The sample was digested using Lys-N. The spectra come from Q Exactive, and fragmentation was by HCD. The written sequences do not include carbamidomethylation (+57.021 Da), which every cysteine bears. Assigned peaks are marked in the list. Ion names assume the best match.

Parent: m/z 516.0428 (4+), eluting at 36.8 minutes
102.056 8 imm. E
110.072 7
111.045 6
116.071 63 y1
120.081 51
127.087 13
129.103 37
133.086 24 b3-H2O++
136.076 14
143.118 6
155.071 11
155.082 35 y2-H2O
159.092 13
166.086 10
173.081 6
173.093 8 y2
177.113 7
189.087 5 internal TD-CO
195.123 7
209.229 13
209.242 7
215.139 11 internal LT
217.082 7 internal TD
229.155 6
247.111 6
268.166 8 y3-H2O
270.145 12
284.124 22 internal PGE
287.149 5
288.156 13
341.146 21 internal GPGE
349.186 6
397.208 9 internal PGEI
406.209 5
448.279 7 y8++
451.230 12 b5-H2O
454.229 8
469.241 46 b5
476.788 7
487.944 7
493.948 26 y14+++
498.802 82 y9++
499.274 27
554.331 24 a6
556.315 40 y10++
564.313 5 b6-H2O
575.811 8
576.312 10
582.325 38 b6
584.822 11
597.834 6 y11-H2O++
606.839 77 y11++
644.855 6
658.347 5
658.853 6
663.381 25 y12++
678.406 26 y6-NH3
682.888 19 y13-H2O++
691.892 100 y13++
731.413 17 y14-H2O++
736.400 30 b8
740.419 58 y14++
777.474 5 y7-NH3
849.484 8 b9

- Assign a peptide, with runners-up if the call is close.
  KGPGEIPGLTDTTVPRRLGP
Posterior probability: 0.99

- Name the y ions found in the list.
  y1, y2, y8, y9, y10, y11, y12, y13 and y14.

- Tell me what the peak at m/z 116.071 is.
  m/z 116.071: y1, the last residue (P), charge 1+.

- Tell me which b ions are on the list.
  b5, b6, b8 and b9.

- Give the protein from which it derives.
  Small ribosomal subunit protein eS6 (BOX15_Mlig027410g1, A0A267EI14), residues 118 to 137; it is shared, with other genes numbering 2.